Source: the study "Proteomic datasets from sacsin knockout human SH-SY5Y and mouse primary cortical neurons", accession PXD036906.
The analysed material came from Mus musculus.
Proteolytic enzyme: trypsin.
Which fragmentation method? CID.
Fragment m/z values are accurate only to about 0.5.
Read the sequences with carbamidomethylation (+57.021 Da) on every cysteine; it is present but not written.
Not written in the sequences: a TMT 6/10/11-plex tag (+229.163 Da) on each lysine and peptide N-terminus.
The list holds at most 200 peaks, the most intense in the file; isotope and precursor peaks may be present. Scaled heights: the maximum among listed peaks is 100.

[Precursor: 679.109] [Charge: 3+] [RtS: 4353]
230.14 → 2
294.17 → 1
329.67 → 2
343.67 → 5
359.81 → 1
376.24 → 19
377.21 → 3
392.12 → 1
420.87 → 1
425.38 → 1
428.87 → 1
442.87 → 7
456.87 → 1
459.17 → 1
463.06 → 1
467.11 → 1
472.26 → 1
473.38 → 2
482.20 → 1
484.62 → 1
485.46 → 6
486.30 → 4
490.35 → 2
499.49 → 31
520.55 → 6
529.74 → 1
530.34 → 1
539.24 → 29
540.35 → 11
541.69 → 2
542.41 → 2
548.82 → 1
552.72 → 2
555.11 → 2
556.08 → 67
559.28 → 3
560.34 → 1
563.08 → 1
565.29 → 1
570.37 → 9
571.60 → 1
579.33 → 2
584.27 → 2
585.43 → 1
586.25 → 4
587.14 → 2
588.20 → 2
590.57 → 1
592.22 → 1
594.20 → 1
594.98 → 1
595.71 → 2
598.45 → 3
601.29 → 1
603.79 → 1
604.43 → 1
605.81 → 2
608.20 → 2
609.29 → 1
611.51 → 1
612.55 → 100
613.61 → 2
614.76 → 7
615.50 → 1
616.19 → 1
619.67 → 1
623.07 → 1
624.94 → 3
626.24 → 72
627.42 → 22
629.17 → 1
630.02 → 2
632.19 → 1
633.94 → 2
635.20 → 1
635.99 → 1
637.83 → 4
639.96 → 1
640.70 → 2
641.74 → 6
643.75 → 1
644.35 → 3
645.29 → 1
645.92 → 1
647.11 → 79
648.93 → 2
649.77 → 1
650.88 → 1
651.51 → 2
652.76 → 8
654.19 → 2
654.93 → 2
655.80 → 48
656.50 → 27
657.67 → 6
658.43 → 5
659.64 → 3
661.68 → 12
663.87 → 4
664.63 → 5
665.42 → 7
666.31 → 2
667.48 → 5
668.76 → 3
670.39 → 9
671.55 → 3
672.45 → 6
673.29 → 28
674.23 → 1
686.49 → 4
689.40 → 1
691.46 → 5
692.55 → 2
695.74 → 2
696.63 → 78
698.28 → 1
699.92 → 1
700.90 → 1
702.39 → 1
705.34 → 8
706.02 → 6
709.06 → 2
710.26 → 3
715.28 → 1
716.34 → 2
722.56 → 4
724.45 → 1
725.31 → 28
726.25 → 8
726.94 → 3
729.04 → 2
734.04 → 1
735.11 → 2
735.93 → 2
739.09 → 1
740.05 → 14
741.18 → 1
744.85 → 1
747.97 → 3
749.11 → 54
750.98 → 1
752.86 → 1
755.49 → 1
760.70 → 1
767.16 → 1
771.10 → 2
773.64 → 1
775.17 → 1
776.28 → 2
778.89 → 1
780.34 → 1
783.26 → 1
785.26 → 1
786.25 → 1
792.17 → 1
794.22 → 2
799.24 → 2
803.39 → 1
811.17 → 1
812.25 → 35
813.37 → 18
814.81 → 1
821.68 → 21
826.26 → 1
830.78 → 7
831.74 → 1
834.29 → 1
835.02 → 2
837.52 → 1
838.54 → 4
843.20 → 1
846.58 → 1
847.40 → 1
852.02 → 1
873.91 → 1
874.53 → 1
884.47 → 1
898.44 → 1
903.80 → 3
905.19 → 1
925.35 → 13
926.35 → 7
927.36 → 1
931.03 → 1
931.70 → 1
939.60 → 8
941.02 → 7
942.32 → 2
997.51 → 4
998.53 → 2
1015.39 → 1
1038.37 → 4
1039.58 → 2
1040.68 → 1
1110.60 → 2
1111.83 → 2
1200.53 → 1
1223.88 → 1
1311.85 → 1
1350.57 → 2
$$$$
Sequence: KVPTIILSVSYK, 99%
Mods: only the fixed ones
Elemental formula: C88[13C]12H170N17[15N]3O23
Intensity explained: 68%
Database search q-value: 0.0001
Taxon: Mus musculus
Assignments: 376.24: y1, 539.24: y2, 626.24: y3, 725.31: y4, 812.25: y5, 925.35: y6, 686.49: b2, 343.67: b2 2+, 997.51: b5, 499.49: b5 2+, 1110.60: b6, 556.08: b6 2+, 612.55: b7 2+, 655.80: b8 2+, 705.34: b9 2+, 749.11: b10 2+, 647.11: b8-H2O 2+, 696.63: b9-H2O 2+, 740.05: b10-H2O 2+, 821.68: b11-H2O 2+, 559.28: a1, 673.29: prec-H2O 3+, 377.21: y1 iso1, 540.35: y2 iso1, 627.42: y3 iso1, 726.25: y4 iso1, 813.37: y5 iso1, 926.35: y6 iso1, 998.53: b5 iso1